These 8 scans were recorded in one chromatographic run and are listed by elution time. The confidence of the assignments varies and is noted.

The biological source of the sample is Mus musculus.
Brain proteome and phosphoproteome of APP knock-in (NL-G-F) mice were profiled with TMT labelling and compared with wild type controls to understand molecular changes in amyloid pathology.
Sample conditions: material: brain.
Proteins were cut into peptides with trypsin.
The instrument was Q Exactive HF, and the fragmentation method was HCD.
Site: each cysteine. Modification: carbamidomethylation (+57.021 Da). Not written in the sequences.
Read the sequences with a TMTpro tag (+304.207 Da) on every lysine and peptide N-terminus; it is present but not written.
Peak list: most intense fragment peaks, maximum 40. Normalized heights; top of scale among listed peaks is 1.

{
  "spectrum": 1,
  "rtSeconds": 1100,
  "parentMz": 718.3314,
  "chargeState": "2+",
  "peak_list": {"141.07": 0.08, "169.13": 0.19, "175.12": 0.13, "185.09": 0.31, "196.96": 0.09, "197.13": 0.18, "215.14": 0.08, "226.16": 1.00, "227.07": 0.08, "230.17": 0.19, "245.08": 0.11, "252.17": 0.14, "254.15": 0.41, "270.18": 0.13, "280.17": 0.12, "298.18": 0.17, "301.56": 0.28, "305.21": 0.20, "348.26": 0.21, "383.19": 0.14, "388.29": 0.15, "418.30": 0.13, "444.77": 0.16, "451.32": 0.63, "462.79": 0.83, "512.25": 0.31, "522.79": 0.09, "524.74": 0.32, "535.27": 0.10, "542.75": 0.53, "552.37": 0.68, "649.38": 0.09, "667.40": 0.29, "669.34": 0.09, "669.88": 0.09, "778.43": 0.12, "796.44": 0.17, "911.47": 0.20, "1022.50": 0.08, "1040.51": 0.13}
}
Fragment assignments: 175.12 [y1 +R]; 512.25 [y4 +YSS]; 418.30 [b1 +L]; 669.34 [precursor-H3PO4++]; 305.21 [cleaved tag]
Top hit: LS(ph)SHDYSSR, 45%; LSS(ph)HDYSSR, 40%; something else, 15%
Localization is not certain.

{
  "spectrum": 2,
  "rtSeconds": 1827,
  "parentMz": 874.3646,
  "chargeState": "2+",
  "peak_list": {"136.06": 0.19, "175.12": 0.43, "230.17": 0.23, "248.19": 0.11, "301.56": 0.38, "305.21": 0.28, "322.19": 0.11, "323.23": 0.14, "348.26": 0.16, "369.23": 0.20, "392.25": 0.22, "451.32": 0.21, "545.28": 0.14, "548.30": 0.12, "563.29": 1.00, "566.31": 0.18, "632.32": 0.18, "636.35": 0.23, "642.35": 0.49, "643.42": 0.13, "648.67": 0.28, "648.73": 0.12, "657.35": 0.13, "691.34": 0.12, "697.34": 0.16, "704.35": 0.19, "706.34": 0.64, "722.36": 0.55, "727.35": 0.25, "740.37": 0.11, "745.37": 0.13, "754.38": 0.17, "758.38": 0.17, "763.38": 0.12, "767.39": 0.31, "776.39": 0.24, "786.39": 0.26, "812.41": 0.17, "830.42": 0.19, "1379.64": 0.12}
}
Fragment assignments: 175.12 [y1 +R]; 322.19 [y2 +F]; 563.29 [y5 +PGS]; 392.25 [b1 +S]; 566.31 [b3 +SS]; 545.28 [y5-H2O]; 632.32 [y6-H3PO4]; 830.42 [y8-H3PO4]; 548.30 [b3-H2O]; 722.36 [b5-H3PO4]; 305.21 [cleaved tag]
Top hit: SSSSS(ph)PTS(ph)PGSFR, 60%; SSSS(ph)SPTS(ph)PGSFR, 15%; SSSSSPT(ph)S(ph)PGSFR, 15%
Localization is not certain.

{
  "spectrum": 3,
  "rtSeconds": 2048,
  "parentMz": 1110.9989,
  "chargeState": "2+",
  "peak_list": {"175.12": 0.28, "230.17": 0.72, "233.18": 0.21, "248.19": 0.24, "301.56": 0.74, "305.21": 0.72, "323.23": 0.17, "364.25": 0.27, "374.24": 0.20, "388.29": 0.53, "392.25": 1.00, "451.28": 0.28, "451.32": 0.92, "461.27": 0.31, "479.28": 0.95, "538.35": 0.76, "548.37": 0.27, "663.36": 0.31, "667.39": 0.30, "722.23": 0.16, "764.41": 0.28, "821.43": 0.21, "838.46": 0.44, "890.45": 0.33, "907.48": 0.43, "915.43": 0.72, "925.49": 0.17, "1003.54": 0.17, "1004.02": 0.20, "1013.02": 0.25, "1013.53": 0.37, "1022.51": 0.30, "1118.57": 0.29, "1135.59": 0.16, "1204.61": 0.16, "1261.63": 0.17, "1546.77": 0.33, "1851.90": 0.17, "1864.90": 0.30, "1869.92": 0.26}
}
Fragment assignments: 451.32 [y1 +K]; 538.35 [y2 +S]; 667.39 [y3 +E]; 838.46 [y5 +GN]; 392.25 [b1 +S]; 479.28 [b2 +S]; 663.36 [b4 +PS]; 764.41 [b5 +T]; 821.43 [b6 +G]; 907.48 [y6-H3PO4]; 1022.51 [y7-H3PO4]; 1135.59 [y8-H3PO4]; 461.27 [b2-H2O]; 890.45 [b7-H3PO4]; 1003.54 [b8-H3PO4]; 1118.57 [b9-H3PO4]; 364.25 [a1]; 451.28 [a2]; 305.21 [cleaved tag]
Top hit: SSPSTGS(ph)LDS(ph)GNESK, 98%
Molecular formula: C72[13C]14H145N19[15N]4O40P2 | Error: -0.6 ppm | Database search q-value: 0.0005

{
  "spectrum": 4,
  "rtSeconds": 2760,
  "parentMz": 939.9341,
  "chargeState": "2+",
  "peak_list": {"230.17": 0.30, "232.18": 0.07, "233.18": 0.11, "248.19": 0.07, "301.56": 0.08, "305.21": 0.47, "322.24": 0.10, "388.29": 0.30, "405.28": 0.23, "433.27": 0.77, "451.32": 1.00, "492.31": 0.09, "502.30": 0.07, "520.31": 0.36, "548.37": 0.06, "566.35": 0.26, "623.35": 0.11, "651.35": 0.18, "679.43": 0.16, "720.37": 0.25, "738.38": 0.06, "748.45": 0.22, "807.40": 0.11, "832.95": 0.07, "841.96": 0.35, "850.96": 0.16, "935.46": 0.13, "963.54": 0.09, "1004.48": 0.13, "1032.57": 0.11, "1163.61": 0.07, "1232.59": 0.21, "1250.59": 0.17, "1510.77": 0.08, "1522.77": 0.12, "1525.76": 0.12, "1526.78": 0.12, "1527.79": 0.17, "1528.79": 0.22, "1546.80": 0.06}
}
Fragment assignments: 451.32 [y1 +K]; 566.35 [y2 +D]; 679.43 [y3 +L]; 433.27 [b1 +Q]; 520.31 [b2 +S]; 651.35 [b3 +M]; 748.45 [y4-H3PO4]; 963.54 [y6-H3PO4]; 502.30 [b2-H2O]; 720.37 [b4-H3PO4]; 807.40 [b5-H3PO4]; 935.46 [b6-H3PO4]; 405.28 [a1]; 492.31 [a2]; 623.35 [a3]; 305.21 [cleaved tag]
Top hit: QSMS(ph)SQS(ph)LDK, 60%; QSMSS(ph)QS(ph)LDK, 35%
Localization is not certain.

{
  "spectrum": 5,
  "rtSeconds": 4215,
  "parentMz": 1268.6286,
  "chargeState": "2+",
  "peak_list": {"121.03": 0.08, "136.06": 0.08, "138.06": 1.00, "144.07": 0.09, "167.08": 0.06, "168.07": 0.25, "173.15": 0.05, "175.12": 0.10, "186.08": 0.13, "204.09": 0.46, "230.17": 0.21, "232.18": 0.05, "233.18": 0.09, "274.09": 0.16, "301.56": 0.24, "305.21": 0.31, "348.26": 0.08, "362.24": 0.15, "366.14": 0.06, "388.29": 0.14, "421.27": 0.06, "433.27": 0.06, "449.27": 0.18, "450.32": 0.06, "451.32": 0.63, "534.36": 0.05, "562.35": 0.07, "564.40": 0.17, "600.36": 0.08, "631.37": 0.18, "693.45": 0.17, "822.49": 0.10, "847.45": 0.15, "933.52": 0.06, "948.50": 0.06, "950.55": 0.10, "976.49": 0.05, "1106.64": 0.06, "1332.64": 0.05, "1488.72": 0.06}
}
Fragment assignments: 451.32 [y1 +K]; 564.40 [y2 +L]; 693.45 [y3 +E]; 822.49 [y4 +E]; 950.55 [y5 +Q]; 1106.64 [y7 +GV]; 362.24 [b1 +G]; 449.27 [b2 +S]; 562.35 [b3 +L]; 933.52 [y5-NH3]; 631.37 [b4-H3PO4]; 847.45 [b6-H3PO4]; 976.49 [b7-H3PO4]; 1332.64 [b10-H3PO4]; 1488.72 [b12-H3PO4]; 421.27 [a2]; 534.36 [a3]; 305.21 [cleaved tag]
Top hit: GSLS(ph)SEENNQGVQEELK, 75%; GSLSS(ph)EENNQGVQEELK, 25%
Localization is not certain.

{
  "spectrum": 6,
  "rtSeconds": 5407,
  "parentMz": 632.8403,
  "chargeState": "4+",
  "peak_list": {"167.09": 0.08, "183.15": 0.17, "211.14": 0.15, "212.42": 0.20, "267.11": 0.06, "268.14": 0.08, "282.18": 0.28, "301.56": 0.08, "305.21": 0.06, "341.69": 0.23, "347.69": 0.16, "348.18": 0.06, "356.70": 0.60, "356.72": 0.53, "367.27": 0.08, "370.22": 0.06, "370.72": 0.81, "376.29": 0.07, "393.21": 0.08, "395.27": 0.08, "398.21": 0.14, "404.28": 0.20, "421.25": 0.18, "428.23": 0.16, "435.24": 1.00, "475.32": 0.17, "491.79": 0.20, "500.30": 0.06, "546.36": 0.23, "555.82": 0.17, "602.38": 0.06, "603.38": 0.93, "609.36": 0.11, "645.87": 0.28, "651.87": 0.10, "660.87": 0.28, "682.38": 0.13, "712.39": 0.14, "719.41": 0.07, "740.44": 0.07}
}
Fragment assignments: 404.28 [b1 +V]; 475.32 [b2 +A]; 546.36 [b3 +A]; 603.38 [b4 +G]; 740.44 [b5 +H]; 370.72 [b5++]; 435.24 [b6++ +E]; 491.79 [b7++ +L]; 555.82 [b8++ +Q]; 428.23 [y4-H3PO4]; 712.39 [y6-H3PO4]; 356.70 [y6-H3PO4++]; 376.29 [a1]; 183.15 [int(PL-CO)]; 211.14 [int(PL)]; 267.11 [int(HE)]; 282.18 [int(PLA)]; 395.27 [int(PLAI)]; 609.36 [int(PLAIVD)]; 305.21 [cleaved tag]
Top hit: VAAGHELQPLAIVDQRPS(ph)SR, 60%; VAAGHELQPLAIVDQRPSS(ph)R, 40%
Localization is not certain.

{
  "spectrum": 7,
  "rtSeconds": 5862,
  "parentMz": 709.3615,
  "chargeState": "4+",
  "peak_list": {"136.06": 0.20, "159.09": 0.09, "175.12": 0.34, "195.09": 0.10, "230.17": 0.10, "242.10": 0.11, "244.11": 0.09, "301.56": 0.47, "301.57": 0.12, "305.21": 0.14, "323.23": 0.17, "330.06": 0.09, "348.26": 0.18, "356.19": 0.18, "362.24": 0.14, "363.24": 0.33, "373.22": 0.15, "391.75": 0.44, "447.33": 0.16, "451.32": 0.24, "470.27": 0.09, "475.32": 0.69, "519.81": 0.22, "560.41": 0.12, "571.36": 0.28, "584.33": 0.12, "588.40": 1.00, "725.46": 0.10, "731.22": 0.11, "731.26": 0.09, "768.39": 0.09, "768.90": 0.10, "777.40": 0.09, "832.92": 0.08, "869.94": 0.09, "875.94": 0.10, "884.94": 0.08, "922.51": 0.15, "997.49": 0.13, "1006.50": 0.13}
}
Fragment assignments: 175.12 [y1 +R]; 373.22 [y3 +PT]; 571.36 [y5 +VV]; 470.27 [y8++ +PRD]; 519.81 [y9++ +V]; 584.33 [y10++ +E]; 362.24 [b1 +G]; 475.32 [b2 +L]; 588.40 [b3 +L]; 725.46 [b4 +H]; 363.24 [b4++]; 391.75 [b5++ +G]; 356.19 [y3-NH3]; 922.51 [y8-NH3]; 777.40 [y14-H3PO4++]; 884.94 [y16-H3PO4++]; 1006.50 [y18-H3PO4++]; 447.33 [a2]; 560.41 [a3]; 195.09 [int(HG)]; 244.11 [int(GW)]; 159.09 [W immonium]; 305.21 [cleaved tag]
Top hit: GLLHGWSQSS(ph)TEEVPRDVVPTR, 40%; GLLHGWSQS(ph)STEEVPRDVVPTR, 30%; GLLHGWSQSST(ph)EEVPRDVVPTR, 20%; GLLHGWS(ph)QSSTEEVPRDVVPTR, 5%
Localization is not certain.

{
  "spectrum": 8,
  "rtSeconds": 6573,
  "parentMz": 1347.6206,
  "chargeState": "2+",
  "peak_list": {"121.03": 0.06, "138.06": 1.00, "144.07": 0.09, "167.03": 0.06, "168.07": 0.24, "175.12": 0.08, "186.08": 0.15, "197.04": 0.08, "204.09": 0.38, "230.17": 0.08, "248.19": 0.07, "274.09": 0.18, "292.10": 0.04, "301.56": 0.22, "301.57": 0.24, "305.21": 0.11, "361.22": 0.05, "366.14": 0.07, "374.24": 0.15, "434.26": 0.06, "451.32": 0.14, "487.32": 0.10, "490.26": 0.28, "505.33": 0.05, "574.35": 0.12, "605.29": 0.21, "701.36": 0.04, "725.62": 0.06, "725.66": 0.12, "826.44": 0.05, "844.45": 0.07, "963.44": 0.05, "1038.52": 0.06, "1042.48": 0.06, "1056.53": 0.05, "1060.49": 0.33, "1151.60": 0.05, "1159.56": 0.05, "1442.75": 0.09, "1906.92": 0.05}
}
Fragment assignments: 175.12 [y1 +R]; 361.22 [y3 +VS]; 490.26 [y4 +E]; 605.29 [y5 +D]; 963.44 [y9]; 1060.49 [y10 +P]; 1159.56 [y11 +V]; 1442.75 [y14 +LAV]; 1042.48 [y10-H2O]; 487.32 [b2-H3PO4]; 574.35 [b3-H3PO4]; 305.21 [cleaved tag]
Top hit: S(ph)ISSS(ph)NPDLAVVPGSVDDEVSR, 25%; S(ph)ISS(ph)SNPDLAVVPGSVDDEVSR, 25%; SIS(ph)S(ph)SNPDLAVVPGSVDDEVSR, 20%; SIS(ph)SS(ph)NPDLAVVPGSVDDEVSR, 15%; something else, 15%
Localization is not certain.